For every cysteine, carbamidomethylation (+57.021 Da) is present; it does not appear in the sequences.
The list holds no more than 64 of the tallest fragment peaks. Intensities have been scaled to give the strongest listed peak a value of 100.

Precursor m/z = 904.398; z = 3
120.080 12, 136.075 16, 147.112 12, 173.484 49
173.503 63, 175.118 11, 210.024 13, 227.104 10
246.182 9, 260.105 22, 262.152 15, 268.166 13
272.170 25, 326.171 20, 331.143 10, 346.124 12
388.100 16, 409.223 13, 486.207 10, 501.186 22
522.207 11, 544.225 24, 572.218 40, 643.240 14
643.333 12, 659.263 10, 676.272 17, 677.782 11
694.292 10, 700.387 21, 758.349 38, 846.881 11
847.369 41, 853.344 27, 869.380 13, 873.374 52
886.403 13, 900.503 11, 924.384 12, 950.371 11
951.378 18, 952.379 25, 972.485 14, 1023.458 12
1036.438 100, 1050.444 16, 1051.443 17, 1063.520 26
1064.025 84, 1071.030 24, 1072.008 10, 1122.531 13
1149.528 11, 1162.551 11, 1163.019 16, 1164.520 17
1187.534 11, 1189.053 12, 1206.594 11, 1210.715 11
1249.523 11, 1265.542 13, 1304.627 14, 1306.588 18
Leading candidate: ATPYTCPLDPTTEDIYDDSFFSR [good, 90%]
Mods: only the fixed ones
Elemental formula: C120H171N27O43S
Monoisotopic mass: 2710.1745 Da
Neutral mass: 2710.172 Da
Stretches of unproven order: A1-C6, P7-D9, P10-D14, D18-F20
Fragment annotation:
175.118,y(1)
262.152,y(2)
409.223,y(3)
758.349,y(6)
873.374,y(7)
1036.438,y(8)
1149.528,y(9)
846.881,y(14)^2
694.292,b(6)
676.272,b(6)-H2O
886.403,b(8)-H2O
326.171,internal PLD
346.124,internal TED
486.207,internal CPLD
522.207,internal PYTC
544.225,internal PTTED
120.080,imm(F)
136.075,imm(Y)

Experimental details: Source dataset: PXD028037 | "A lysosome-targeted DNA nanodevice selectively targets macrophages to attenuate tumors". This one is from Mus musculus. Enzymatic digestion was performed using trypsin. Recorded with HCD fragmentation (instrument: Orbitrap Fusion Lumos).